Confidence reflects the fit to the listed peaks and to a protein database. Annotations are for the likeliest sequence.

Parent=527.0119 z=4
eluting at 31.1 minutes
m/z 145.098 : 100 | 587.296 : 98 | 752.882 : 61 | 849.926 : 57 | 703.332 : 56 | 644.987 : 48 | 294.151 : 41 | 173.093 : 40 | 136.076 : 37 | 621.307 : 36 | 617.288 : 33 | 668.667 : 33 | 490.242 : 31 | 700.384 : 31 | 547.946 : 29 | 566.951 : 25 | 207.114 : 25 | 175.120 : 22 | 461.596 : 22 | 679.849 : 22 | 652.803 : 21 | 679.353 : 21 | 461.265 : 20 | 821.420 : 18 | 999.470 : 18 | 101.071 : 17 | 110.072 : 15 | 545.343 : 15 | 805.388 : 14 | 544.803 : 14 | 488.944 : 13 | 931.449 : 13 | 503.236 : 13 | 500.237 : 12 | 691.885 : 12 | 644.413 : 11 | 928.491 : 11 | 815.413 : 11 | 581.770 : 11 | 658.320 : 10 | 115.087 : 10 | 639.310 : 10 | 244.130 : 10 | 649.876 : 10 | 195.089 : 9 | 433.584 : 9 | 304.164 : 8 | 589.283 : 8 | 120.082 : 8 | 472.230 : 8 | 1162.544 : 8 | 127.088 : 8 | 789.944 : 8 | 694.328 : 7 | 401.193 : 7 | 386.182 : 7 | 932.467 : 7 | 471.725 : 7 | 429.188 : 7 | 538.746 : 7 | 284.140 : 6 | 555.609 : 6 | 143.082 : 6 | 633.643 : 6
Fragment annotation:
175.120 → y1+ +R
304.164 → y2+ +E
490.242 → y3+ +W
587.296 → y4+ +P
294.151 → y4++
700.384 → y5+ +L
815.413 → y6+ +D
928.491 → y7+ +I
679.353 → y11++
752.882 → y12++ +F
821.420 → y13++ +H
547.946 → y13+++
849.926 → y14++ +G
566.951 → y14+++
931.449 → y15++ +Y
621.307 → y15+++
644.987 → y16+++ +A
668.667 → y17+++ +A
173.093 → b2+ +TA
244.130 → b3+ +A
589.283 → b11++
703.332 → b13++ +ID
472.230 → y3-H2O+
694.328 → b13-H2O++
145.098 → a2+
115.087 → internal-AA-CO
143.082 → internal-AA
195.089 → internal-GH
284.140 → internal-PW
429.188 → internal-AYGH
110.072 → Imm-H
120.082 → Imm-F
136.076 → Imm-Y
679.849 → y11++ isotope
Candidates, best first:
* TAAYGHFGRTDIDLPWER: 99%
Molecular formula: C95H137N27O28
Monoisotopic mass: 2104.0126 Da
Mass error: +2.8 ppm
Bond coverage: 14 of 17
Source protein: S-adenosylmethionine synthase (metK, A0A1M6I210)
Residues: 366-383
Neutral mass: 2104.018 Da
Stretches of unproven order: G8-D11

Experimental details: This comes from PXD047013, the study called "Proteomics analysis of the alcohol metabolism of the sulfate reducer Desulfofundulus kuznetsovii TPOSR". Sample species: Desulfofundulus sp. TPOSR. Experimental condition: strain: TPOSR (DSM 110707); genome: GCF_011393055.1; material: cells; treatment: lactate (20 mM) as electron donor; time: mid-exponential phase. Protease for the digest: trypsin. Mass spectrometer: Orbitrap Exploris 480. Fragmentation method: HCD.